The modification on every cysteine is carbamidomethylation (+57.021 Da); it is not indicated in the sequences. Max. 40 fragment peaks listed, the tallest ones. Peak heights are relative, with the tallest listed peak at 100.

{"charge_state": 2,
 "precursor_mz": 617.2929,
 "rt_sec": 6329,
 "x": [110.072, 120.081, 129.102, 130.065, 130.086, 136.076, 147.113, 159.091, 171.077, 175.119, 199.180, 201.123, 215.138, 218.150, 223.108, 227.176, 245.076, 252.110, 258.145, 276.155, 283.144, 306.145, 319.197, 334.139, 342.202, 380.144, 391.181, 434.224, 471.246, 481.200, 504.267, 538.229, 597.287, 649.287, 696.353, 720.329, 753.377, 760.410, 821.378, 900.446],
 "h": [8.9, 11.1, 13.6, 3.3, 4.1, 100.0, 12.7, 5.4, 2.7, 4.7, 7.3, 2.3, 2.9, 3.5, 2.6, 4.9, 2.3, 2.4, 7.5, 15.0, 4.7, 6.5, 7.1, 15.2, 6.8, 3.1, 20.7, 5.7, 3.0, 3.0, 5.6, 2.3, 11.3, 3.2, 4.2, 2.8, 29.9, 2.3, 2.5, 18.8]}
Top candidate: (fo)-AAYFGVYDTAK (highly likely, 90%)
Modified residues: formylation on the N-terminus
Molecular formula: C58H80N12O18
Calculated monoisotopic mass: 1232.5714 Da
Intensity explained: 68%
Backbone bonds with an ion: 9 of 10
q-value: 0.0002
Species: Mus musculus
Measured neutral mass: 1232.571 Da
Order taken from the database: A1-A2
Fragment ions: 136.08 (Imm-Y) | 753.38 (y_7) | 900.45 (y_8) | 334.14 (b_3) | 129.10 (y_1-H2O) | 147.11 (y_1) | 597.29 (y_5) | 120.08 (Imm-F) | 319.20 (y_3) | 306.15 (a_3) | 434.22 (y_4) | 696.35 (y_6) | 130.09 (y_1-NH3) | 218.15 (y_2) | 380.14 (internal YDT) | 171.08 (b_2) | 201.12 (y_2-NH3) | 538.23 (b_5)

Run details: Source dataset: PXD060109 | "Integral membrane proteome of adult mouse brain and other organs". The sample originates from Mus musculus. The sample: genotype: wild type; material: skeletal muscle; extract: integral membrane fraction (carbonate-extracted); time: adult. Digested with trypsin.